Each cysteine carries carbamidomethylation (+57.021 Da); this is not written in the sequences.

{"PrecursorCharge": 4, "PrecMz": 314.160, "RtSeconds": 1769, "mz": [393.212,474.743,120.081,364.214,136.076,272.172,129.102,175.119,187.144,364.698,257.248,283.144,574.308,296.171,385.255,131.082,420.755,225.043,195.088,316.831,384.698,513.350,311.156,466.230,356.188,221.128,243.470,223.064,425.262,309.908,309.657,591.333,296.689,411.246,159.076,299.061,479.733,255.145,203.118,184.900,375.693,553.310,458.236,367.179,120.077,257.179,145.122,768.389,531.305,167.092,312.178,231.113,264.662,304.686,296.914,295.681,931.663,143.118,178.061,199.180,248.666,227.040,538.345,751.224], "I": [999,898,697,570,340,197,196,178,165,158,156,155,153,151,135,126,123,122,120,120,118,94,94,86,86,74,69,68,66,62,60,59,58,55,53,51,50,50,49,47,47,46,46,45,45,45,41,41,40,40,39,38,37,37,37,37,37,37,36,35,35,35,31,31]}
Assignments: 175.119: y(1) | 272.172: y(2) | 591.333: y(4) | 296.171: y(4)++ | 364.698: y(5)++ | 243.470: y(5)+++ | 393.212: y(6)++ | 474.743: y(7)++ | 316.831: y(7)+++ | 159.076: b(2) | 255.145: y(2)-NH3 | 411.246: y(3)-NH3 | 574.308: y(4)-NH3 | 356.188: y(5)-NH3++ | 768.389: y(6)-NH3 | 384.698: y(6)-NH3++ | 466.230: y(7)-NH3++ | 131.082: a(2) | 309.657: precursor-H2O++++ | 167.092: int(GH-CO) | 195.088: int(GH) | 120.081: imm. F | 136.076: imm. Y | 309.908: precursor-H2O++++ iso1
Possible sequences: {"GTFYGHYRPR": 0.99}
Mods: none | Chemical formula: C58H80N18O14 | Monoisotopic mass: 1252.6101 Da | Bonds covered: 7 of 9 | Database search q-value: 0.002 | Order not shown by the fragments: G1-T2, Y7-R8

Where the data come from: Digestion was done with trypsin. Measured on Q Exactive HF.